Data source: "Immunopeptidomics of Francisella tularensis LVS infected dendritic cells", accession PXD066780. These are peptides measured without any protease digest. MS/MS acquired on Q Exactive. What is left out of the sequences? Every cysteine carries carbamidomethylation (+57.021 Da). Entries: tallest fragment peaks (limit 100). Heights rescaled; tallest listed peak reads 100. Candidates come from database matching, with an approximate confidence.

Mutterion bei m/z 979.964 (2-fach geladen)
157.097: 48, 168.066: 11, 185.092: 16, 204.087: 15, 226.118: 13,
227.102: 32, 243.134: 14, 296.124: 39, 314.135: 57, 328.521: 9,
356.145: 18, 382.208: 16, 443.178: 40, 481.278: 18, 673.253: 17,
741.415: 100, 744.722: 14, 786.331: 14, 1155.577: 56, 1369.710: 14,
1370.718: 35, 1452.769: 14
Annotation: 741.415 y7 | 1155.577 y10 +YNH | 1369.710 y12 +TI | 185.092 b2 +SP | 314.135 b3 +E | 443.178 b4 +E | 243.134 y2-H2O | 296.124 b3-H2O | 673.253 b6-H2O | 786.331 b7-H2O | 157.097 a2 | 227.102 internal PE | 356.145 internal PEE | 382.208 internal PGVQ | 481.278 internal PGVQV
Shortlist: {"SPEEM(ox)TIYNHPGVQVEL": "90%"}
Formula: C85H131N21O30S; Explained intensity: 82%; Cleavages seen: 6 of 16; Species: Mus musculus; Order not shown by the fragments: S1-P2, T6-I7, Y8-H10, P11-L17